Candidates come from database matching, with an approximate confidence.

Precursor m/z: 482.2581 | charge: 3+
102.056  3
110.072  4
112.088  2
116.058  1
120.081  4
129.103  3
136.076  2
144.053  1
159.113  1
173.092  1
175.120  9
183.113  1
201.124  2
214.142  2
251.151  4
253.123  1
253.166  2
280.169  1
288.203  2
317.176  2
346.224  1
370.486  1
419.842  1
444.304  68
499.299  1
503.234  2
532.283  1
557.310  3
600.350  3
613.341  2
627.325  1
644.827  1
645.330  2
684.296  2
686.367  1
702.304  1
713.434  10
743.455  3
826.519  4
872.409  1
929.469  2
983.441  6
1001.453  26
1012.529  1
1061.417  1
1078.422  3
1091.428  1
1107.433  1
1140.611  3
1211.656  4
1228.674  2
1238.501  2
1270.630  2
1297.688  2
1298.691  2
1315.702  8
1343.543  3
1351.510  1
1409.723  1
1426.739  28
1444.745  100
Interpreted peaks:
102.056: a1
112.088: immonium R-NH3
175.120: y1
214.142: y3-NH3++
280.169: y4++
444.304: y3
613.341: y5-NH3
684.296: b6-H2O
702.304: b6
743.455: y6
983.441: b9-H2O
1001.453: b9
1140.611: y9-NH3
1211.656: y10-NH3
1228.674: y10
1270.630: b11
1297.688: y11-H2O
1298.691: y11-H2O M+1
1315.702: y11
1444.745: parent
Rank 1: ESAEREIADLRR
Reliability: strong, 90%
Theoretical neutral mass: 1443.7430 Da
Mass error: +6.5 ppm
Matched intensity: 69%
Backbone bonds with an ion: 6 of 11
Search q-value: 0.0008

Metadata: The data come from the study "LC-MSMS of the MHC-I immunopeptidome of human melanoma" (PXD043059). Source species: Homo sapiens. Sample details: extract: MHC class I immunoprecipitated peptides. No protease step here; the peptides were measured undigested. Acquisition instrument: orbitrap.